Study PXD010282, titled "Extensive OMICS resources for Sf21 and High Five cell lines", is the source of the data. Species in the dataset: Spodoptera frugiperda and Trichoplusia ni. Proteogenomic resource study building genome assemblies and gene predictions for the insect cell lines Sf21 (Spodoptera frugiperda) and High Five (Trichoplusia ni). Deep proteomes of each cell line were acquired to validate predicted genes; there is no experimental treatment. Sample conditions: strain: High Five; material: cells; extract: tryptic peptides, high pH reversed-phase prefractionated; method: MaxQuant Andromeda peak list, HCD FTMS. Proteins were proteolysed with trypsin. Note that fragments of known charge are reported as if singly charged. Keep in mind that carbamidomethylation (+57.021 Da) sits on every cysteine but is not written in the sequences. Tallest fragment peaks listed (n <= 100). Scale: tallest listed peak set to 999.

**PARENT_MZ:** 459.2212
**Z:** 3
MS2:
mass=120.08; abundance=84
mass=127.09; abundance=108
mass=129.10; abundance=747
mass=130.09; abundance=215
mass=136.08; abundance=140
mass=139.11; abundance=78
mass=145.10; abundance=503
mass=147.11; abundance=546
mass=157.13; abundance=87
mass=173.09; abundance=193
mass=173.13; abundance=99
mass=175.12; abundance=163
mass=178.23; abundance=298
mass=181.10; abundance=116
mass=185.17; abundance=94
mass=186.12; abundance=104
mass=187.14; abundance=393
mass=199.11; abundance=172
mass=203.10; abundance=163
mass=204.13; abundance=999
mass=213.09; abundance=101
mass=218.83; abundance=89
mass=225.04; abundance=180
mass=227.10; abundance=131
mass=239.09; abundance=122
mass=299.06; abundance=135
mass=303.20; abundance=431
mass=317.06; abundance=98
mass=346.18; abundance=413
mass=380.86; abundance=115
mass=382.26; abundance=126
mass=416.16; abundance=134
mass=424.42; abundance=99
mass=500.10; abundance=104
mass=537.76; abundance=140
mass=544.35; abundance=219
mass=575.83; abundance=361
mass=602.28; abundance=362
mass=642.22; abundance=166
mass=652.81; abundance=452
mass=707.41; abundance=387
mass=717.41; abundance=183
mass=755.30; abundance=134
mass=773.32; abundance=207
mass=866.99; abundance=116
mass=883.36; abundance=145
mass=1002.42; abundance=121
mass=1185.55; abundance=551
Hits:
1) ATEDDHYLQVGK, 99%
Mods: none
Calculated mass: 1374.6416 Da
Matched intensity: 55%
Cleavages seen: 8 of 11
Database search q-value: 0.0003
Assignments:
y1-H2O: 129.10
y1-NH3: 130.09
imm Y: 136.08
a2: 145.10
y1: 147.11
b2: 173.09
y2-H2O: 186.12
y2: 204.13
y3: 303.20
internal DHY: 416.16
y9(2+): 537.76
y5: 544.35
y10(2+): 602.28
y11(2+): 652.81
y6: 707.41
y10-H2O: 1185.55